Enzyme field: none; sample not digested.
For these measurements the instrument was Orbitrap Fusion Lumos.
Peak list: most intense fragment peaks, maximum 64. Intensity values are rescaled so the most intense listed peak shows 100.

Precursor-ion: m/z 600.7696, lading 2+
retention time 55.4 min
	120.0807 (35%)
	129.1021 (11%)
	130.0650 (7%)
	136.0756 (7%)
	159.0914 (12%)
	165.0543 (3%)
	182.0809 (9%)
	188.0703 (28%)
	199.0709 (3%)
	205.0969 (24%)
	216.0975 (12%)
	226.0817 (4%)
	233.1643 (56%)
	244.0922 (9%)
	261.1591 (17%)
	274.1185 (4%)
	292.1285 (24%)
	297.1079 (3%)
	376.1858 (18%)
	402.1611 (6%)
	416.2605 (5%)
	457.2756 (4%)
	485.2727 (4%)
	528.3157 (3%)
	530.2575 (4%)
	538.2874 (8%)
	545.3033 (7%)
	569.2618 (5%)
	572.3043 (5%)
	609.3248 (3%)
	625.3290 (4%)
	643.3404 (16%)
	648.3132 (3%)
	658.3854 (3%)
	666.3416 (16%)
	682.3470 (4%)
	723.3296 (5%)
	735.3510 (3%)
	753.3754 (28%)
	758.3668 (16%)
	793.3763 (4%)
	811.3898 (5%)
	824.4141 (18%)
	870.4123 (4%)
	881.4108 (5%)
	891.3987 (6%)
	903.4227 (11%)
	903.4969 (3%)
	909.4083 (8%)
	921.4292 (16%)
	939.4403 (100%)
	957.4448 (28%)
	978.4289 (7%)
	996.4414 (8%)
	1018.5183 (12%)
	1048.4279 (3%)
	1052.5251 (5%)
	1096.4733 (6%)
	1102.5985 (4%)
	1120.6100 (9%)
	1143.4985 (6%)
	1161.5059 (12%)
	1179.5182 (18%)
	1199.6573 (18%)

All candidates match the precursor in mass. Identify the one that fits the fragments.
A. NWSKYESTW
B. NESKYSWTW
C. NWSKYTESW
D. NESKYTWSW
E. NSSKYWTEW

The peptide is NESKYTWSW (D). b and y ion matches: 2 for A, 5 for B, 4 for C, 8 for D and 2 for E.

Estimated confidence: very strong
Interpreted peaks: y7-H2O 939.4403, y7 957.4448, y2 292.1285, y1 205.0969, a2 216.0975, Imm-W 159.0914, b2 244.0922, b7 909.4083, b8 996.4414, Imm-Y 136.0756, b8-H2O 978.4289, b7-H2O 891.3987, b6 723.3296, a7 881.4108, b2-H2O 226.0817, y2-H2O 274.1185, y6 870.4123
Looks chimeric with: FLDASGAKLDY [z=2] - y1 182.0809, b2 261.1591, y2 297.1079, b3 376.1858, y4 538.2874, y5 609.3248, y6 666.3416, y7 753.3754, y8 824.4141, b9 903.4969, b10 1018.5183, y10 1052.5251